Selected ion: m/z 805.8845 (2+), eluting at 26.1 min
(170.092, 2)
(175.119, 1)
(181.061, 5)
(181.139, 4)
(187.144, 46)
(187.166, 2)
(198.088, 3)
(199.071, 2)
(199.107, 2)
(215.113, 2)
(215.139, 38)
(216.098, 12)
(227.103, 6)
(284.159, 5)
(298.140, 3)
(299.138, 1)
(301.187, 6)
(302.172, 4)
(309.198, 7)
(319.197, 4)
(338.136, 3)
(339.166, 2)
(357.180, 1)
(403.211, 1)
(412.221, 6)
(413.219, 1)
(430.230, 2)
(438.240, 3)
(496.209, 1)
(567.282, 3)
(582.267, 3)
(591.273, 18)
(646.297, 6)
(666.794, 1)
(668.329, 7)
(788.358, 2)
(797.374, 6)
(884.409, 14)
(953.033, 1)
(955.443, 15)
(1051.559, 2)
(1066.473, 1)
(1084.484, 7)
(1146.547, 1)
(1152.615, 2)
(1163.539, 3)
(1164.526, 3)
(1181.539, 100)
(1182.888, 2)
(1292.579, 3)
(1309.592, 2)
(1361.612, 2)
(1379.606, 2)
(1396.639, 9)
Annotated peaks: 181.139 -> y1, 309.198 -> y2, 438.240 -> y3, 567.282 -> y4, 668.329 -> y5, 797.374 -> y6, 884.409 -> y7, 955.443 -> y8, 1084.484 -> y9, 1181.539 -> y10, 591.273 -> y10++, 1309.592 -> y11, 1396.639 -> y12, 215.139 -> b2, 302.172 -> b3, 430.230 -> b4, 1066.473 -> y9-H2O, 582.267 -> y10-H2O++, 1292.579 -> y11-NH3, 646.297 -> y11-H2O++, 1379.606 -> y12-NH3, 284.159 -> b3-H2O, 412.221 -> b4-H2O, 187.144 -> a2, 198.088 -> SQ-H2O internal, 199.107 -> PE-CO internal, 216.098 -> SQ internal, 227.103 -> PE internal, 298.140 -> PEA internal
Sequence: TLSQPEASETEEQR[Label:13C(6)]
Est. probability: 99%
Error: +1.1 ppm | Explained intensity: 86% | Protein match: Centrosomal protein of 72 kDa (CEP72, Q9P209) | Taxon: Homo sapiens | Observed mass: 1609.754 Da | Residues the ladder does not order: T1-L2

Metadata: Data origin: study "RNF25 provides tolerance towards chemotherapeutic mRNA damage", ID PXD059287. Sampled organism(s): Homo sapiens. Sample conditions: strain: HAP1; material: cells; dose: 5 µM; time: 4 hours; extract: diGly (ubiquitin remnant) peptide enrichment. The protein sample was treated with trypsin for digestion. Setup: Q Exactive Plus, HCD.